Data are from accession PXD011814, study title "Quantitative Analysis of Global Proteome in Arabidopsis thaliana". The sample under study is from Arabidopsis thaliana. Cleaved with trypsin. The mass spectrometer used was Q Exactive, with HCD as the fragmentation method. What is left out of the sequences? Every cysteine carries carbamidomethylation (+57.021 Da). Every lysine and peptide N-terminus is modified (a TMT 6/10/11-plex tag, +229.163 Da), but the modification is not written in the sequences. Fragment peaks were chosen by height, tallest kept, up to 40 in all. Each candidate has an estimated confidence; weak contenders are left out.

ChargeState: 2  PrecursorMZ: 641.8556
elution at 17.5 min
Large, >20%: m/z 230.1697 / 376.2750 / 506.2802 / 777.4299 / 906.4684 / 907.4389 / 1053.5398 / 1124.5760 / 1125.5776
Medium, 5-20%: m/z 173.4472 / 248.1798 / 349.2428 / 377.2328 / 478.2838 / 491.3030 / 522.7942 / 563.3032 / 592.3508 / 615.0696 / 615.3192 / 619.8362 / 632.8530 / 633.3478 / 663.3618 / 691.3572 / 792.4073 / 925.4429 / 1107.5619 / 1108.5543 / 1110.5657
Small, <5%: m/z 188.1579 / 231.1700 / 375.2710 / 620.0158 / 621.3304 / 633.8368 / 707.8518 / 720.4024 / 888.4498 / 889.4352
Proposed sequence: FEGQTDK
Assignment confidence: near certain, 99%
Mods: only the fixed ones | Error: -0.3 ppm | Matched intensity: 59% | Bond coverage: 6 of 6
Fragment matches: 376.2750 y1, 491.3030 y2, 592.3508 y3, 720.4024 y4, 777.4299 y5, 906.4684 y6, 377.2328 b1, 506.2802 b2, 563.3032 b3, 691.3572 b4, 792.4073 b5, 907.4389 b6, 888.4498 y6-H2O, 889.4352 b6-H2O, 349.2428 a1, 478.2838 a2, 663.3618 a4, 632.8530 parent-H2O++, 633.3478 parent-NH3++, 230.1697 tag ion